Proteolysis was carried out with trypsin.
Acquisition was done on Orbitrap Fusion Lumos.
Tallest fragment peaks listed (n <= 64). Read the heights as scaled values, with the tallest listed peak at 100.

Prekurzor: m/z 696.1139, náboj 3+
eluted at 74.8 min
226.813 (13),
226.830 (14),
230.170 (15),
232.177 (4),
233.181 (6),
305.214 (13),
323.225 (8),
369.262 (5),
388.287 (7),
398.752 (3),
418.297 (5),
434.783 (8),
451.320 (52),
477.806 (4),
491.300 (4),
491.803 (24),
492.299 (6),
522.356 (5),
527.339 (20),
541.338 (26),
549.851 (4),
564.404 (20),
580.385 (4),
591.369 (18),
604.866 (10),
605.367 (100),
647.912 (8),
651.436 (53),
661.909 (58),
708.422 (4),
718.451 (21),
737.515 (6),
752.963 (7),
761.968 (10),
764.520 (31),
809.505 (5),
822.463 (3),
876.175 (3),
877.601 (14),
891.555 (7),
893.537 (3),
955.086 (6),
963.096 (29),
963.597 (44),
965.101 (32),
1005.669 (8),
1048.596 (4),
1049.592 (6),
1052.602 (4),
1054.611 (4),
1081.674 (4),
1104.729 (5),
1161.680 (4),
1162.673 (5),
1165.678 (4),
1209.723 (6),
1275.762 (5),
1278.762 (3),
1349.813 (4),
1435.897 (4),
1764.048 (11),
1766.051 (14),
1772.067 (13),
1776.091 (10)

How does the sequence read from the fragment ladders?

The 3+ precursor at m/z 696.1139 corresponds to a neutral mass of 2085.320 Da.

y series, C-terminal end first, starting from the mass of water plus a proton (19.018):
y1 451.320: +432.302 = K(+304.21)
y2 564.404: +113.084 = L/I
y3 651.436: +87.032 = S
y4 764.520: +113.084 = L/I
y5 877.601: +113.081 = L/I
y6 1005.669: +128.068 = Q
y7 1104.729: +99.060 = V
y9 1349.813: +245.084 = a gap (could be M + N, in either order)
Last y ion to MH+: 736.51 = K(+304.21) with the terminal +304.21

b series | from N-terminus | start H+ (1.007):
b1 737.515: +736.508 = K(+304.21) with the terminal +304.21
b? 1081.674: +344.159 = a gap (residues unknown)
b? 1209.723: +128.049 = Q
b? 1435.897: +226.174 = maybe L/I + L/I
Last b -> MH+ - H2O (whole peptide): 632.42 = a gap (residues unknown)

Result: [TMTpro]-K[TMTpro](245.084 Da)VQLLSLK[TMTpro], incomplete where a mass is shown. Mass does not tell L from I, so L stands for either.

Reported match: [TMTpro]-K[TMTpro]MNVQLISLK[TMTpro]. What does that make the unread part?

245.084 Da is MN, whose residues add up to 245.083.
Whole peptide: calculated 2085.317 Da, measured 2085.320.

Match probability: 99%
Assignments: cleaved tag (305.214) | b1^2+ (369.262) | b2^2+ (434.783) | y1 (451.320) | b3^2+ (491.803) | b4^2+ (541.338) | y2 (564.404) | b5^2+ (605.367) | y3 (651.436) | b6^2+ (661.909) | b7^2+ (718.451) | b1 (737.515) | b8-H2O^2+ (752.963) | b8^2+ (761.968) | y4 (764.520) | b9-H2O^2+ (809.505) | y5 (877.601) | y6 (1005.669) | b4 (1081.674) | y7 (1104.729) | b5 (1209.723) | y9 (1349.813) | b7 (1435.897)